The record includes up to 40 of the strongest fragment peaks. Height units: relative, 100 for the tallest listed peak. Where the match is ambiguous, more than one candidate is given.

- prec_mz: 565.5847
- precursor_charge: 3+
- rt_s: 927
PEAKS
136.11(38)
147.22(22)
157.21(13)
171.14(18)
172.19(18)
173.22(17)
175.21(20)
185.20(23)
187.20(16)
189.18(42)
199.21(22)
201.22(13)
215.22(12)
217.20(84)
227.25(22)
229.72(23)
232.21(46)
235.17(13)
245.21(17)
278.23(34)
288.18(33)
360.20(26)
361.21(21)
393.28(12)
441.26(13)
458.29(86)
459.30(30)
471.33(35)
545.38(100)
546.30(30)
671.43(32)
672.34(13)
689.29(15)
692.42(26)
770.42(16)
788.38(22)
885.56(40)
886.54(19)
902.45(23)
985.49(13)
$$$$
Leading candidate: SEYDHGVNTFSPEGR, 0.99
Formula: C72H103N21O27
Precursor error: -0.6 ppm
Explained intensity: 62%
Backbone bonds with an ion: 10 of 14
Species: Apis mellifera
What each peak is: 136.11 immonium Y | 157.21 y1-H2O | 175.21 y1 | 189.18 a2 | 199.21 b2-H2O | 215.22 y2-NH3 | 217.20 b2 | 229.72 y4^2 | 232.21 y2 | 361.21 y3 | 441.26 y4-NH3 | 458.29 y4 | 459.30 y4 iso1 | 545.38 y5 | 546.30 y5 iso1 | 689.29 b6 | 692.42 y6 | 770.42 b7-H2O | 788.38 b7 | 902.45 b8 | 985.49 b9-H2O

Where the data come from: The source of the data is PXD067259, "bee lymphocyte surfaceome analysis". The material is from Apis mellifera. Sample details: material: hemocytes; extract: cell-surface tryptic shaving peptides. The peptides come from proteins digested with trypsin. Note that the data were acquired on Orbitrap Exploris 240 with HCD fragmentation. Fragment masses are of low resolution, good to about 0.5 m/z.